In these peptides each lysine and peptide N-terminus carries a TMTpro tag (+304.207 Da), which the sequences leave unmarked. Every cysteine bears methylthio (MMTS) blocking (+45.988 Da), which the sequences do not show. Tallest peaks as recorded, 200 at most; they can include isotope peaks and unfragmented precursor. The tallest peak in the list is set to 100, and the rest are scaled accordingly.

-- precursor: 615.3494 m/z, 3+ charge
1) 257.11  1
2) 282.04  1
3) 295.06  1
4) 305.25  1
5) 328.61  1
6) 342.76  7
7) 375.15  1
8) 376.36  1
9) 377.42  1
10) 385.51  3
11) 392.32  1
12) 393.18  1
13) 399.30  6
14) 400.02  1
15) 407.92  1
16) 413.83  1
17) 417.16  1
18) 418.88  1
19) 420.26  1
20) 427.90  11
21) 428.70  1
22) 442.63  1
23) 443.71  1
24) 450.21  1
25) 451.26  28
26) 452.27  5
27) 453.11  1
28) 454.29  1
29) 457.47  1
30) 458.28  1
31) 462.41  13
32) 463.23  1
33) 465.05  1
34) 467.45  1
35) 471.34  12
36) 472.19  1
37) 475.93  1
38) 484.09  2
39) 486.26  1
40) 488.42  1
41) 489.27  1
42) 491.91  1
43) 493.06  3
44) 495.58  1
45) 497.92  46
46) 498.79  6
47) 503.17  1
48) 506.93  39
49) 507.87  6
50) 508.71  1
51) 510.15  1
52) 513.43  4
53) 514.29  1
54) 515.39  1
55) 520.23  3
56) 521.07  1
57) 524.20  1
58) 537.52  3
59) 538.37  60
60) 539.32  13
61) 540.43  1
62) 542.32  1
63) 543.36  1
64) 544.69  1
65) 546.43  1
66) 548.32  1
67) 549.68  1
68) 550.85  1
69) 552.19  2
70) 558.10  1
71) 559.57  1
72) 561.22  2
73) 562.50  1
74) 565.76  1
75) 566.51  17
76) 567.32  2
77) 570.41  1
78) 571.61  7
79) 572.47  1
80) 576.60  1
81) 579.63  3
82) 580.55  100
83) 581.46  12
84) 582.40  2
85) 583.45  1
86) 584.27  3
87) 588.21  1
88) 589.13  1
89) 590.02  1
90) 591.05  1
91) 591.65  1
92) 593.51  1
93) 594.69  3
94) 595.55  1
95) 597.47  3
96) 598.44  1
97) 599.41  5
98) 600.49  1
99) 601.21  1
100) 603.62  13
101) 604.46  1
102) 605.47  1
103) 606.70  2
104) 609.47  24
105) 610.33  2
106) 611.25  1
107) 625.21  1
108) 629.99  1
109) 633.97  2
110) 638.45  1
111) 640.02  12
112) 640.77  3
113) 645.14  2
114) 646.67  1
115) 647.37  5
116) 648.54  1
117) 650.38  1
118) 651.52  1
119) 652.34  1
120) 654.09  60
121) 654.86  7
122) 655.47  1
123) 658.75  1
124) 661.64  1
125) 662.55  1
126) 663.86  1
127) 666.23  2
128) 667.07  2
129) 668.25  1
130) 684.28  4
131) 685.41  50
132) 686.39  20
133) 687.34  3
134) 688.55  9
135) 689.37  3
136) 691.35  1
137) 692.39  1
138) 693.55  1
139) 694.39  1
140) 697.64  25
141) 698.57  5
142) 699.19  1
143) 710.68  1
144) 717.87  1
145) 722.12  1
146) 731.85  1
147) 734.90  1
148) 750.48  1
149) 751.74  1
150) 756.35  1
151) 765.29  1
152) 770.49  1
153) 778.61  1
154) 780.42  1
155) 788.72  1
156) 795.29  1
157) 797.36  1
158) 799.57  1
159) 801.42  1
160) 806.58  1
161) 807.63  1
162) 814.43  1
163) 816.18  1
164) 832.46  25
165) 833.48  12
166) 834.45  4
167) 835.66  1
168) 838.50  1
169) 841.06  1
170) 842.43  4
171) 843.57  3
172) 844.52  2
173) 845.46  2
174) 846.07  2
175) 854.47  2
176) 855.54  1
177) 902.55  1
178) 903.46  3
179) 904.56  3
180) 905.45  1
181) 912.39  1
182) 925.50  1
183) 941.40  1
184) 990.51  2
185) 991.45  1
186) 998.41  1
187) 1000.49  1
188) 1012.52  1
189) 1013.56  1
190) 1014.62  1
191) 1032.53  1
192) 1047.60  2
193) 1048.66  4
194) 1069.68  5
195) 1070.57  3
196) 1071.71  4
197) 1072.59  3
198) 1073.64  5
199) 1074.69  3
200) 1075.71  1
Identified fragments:
m/z 580.55: b9²⁺
m/z 654.09: b10²⁺
m/z 538.37: y2
m/z 685.41: y3
m/z 497.92: b8-H2O²⁺
m/z 506.93: b8²⁺
m/z 451.26: y1
m/z 697.64: b11²⁺
m/z 832.46: y4
m/z 609.47: p-H2O³⁺
m/z 686.39: y3 13C
m/z 462.41: b7-H2O²⁺
m/z 539.32: y2 13C
m/z 833.48: y4 13C
m/z 471.34: b7²⁺
m/z 427.90: b6²⁺
m/z 688.55: b11-H2O²⁺
m/z 684.28: b4
m/z 513.43: b2
m/z 903.46: y5
m/z 1047.60: y7
m/z 990.51: y6
m/z 991.45: y6 13C
m/z 514.29: b2 13C
Candidates:
- AHGNLGSAFFSK - 99%
Modified residues: only the fixed ones | Mass error: +1.4 ppm | Explained intensity: 64% | Cleavages seen: 9 of 11 | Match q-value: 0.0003 | From protein: Tetratricopeptide repeat protein 28 (TTC28, Q96AY4) | Residues: 276-287 | Observed mass: 1843.026 Da | Residues whose order the peaks leave open: A1-H2, G3-N4

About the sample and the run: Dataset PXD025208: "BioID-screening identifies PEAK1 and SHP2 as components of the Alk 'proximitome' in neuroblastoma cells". The sample analysed here came from Homo sapiens. Sample details: strain: neuroblastoma cell line expressing inducible ALK-BirA*; material: cells; extract: streptavidin pull-down of biotinylated proteins. Enzyme used for proteolysis: trypsin. Instrument used: Orbitrap Fusion Lumos. Fragmentation used: CID. Low-resolution MS/MS; allow 0.5 m/z on fragment masses.